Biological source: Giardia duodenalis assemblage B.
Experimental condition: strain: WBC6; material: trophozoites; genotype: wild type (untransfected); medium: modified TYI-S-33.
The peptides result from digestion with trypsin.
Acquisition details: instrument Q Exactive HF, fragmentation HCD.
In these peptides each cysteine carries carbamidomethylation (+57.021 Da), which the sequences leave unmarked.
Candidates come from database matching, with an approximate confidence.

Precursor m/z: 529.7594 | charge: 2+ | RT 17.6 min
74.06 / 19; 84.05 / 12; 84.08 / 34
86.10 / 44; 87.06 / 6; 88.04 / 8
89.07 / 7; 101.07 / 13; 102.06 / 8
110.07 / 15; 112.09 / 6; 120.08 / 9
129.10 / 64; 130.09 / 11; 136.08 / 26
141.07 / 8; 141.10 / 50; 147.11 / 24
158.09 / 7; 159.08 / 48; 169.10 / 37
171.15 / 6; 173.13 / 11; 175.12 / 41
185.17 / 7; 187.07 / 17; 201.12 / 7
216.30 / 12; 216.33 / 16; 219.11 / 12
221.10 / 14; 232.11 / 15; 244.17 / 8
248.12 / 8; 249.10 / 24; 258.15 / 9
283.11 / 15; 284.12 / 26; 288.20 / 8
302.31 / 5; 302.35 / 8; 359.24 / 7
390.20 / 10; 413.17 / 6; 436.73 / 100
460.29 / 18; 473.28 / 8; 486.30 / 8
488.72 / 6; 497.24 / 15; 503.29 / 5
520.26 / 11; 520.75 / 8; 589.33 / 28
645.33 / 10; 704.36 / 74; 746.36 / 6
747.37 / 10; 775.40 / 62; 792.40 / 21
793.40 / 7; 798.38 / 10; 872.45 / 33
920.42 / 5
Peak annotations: 175.12 = y1, 288.20 = y2, 359.24 = y3, 460.29 = y4, 589.33 = y5, 704.36 = y6, 775.40 = y7, 872.45 = y8, 436.73 = y8++, 187.07 = b2, 284.12 = b3, 158.09 = y1-NH3, 88.04 = a1, 159.08 = a2, 520.75 = precursor-H2O++, 141.10 = int AP-CO, 169.10 = int AP, 413.17 = int PADE, 74.06 = imm T, 84.05 = imm E-H2O, 86.10 = imm L/I, 102.06 = imm E, 112.09 = imm R-NH3
Possible sequences:
  DAPADETAIR	99%
Modified residues: none; Chemical formula: C43H71N13O18; Mass error: +0.2 ppm; Matched intensity: 56%; Order not fixed by the main ion series: D1-A2